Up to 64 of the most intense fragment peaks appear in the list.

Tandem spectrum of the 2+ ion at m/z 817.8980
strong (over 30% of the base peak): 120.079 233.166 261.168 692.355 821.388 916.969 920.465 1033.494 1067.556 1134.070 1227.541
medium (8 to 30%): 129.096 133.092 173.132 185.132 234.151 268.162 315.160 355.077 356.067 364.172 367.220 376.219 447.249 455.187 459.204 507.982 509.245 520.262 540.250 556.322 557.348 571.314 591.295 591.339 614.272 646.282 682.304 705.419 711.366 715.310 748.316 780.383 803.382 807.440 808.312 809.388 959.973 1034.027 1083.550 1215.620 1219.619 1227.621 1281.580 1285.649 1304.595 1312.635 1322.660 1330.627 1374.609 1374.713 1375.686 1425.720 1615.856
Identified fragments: y4 (376.219); y5 (447.249); y8 (692.355); y9 (821.388); y10 (920.465); y11 (1067.556); y13 (1374.609); b12 (1330.627); y9-H2O (803.382); a2 (233.166); precursor-NH3 2+ (809.388); imm(F) (120.079)
Candidate: IFFC[Carbamidomethyl]FVETGSAAASK, probability 99%
Modifications: carbamidomethylation on C4
Elemental formula: C75H111N17O22S
Mass error: +0.3 ppm
Taxon: Opisthorchis viverrini

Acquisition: The sample analysed here came from Opisthorchis viverrini. Digestion: trypsin. MS/MS acquired on TripleTOF 6600.